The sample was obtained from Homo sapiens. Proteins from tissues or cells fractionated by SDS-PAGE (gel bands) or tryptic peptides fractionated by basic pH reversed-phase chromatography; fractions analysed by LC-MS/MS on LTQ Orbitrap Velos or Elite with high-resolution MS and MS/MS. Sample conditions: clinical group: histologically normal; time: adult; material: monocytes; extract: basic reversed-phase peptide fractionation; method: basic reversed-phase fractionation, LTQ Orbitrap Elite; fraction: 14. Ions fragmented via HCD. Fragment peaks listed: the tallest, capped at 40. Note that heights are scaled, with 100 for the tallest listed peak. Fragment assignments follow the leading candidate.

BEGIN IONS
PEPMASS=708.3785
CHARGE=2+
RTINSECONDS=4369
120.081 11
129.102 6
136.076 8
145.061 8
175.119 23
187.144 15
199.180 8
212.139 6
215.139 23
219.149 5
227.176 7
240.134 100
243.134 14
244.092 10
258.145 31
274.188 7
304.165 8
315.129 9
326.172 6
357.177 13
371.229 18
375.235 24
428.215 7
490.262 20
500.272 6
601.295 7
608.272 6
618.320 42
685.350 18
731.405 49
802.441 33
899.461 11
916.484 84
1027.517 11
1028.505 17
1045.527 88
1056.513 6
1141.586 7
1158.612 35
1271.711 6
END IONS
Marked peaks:
175.119: y1 +R
274.188: y2 +V
375.235: y3 +T
490.262: y4 +D
618.320: y5 +Q
731.405: y6 +I
802.441: y7 +A
916.484: y8 +N
1045.527: y9 +E
1158.612: y10 +L
145.061: b1 +(carb)-T
258.145: b2 +L
371.229: b3 +L
500.272: b4 +E
685.350: b6 +NA
601.295: y5-NH3
899.461: y8-NH3
1027.517: y9-H2O
1028.505: y9-NH3
1141.586: y10-NH3
240.134: b2-H2O
199.180: internal-LL-CO
215.139: internal-LE-CO
227.176: internal-LL
243.134: internal-LE
244.092: internal-EN
315.129: internal-ENA
357.177: internal-LEN
428.215: internal-LENA
Peptide candidates: {"(carb)-TLLENAIQDTVR": 0.99}
Chemical formula: C59H102N18O22 | Matched intensity: 90% | Protein: Inhibitor of nuclear factor kappa-B kinase subunit beta (IKBKB, O14920) | Location: 717-728 | Taxon: Homo sapiens | Order not shown by the fragments: none